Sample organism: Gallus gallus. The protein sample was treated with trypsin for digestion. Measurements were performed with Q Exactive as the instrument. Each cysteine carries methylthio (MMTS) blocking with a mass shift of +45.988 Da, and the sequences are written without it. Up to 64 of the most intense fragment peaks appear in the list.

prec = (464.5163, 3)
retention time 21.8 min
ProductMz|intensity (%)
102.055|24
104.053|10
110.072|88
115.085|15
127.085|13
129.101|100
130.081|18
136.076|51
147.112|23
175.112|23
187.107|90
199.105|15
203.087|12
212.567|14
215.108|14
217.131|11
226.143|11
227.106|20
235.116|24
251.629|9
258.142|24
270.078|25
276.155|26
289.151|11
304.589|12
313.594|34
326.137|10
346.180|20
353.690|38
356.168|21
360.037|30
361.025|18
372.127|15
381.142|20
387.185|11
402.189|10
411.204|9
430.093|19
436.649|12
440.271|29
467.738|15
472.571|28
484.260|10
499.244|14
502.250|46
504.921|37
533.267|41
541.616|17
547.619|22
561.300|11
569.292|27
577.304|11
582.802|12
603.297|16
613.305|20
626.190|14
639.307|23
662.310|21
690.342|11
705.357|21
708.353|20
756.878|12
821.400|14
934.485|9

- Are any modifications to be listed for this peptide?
  No modifications to list.

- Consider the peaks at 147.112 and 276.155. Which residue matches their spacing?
  Gap: 129.043 | Match: glutamate (E) | Residue mass: 129.043

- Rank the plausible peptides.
  HCHDSYTPEEK
Chance of being right: 0.99

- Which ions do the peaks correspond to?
  102.06 → immonium E
110.07 → immonium H
129.10 → y1-H2O
136.08 → immonium Y
147.11 → y1
212.57 → b3++
251.63 → y4++
258.14 → y2-H2O
270.08 → b4++
276.16 → y2
304.59 → b5-H2O++
313.59 → b5++
387.19 → y3-H2O
436.65 → b7-H2O++
502.25 → y4
603.30 → y5

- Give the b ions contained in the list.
  b3, b4 and b5.

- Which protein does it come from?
  Oxygen-dependent coproporphyrinogen-III oxidase, mitochondrial (CPOX, A0A8V0XKY4), residues 322 to 332.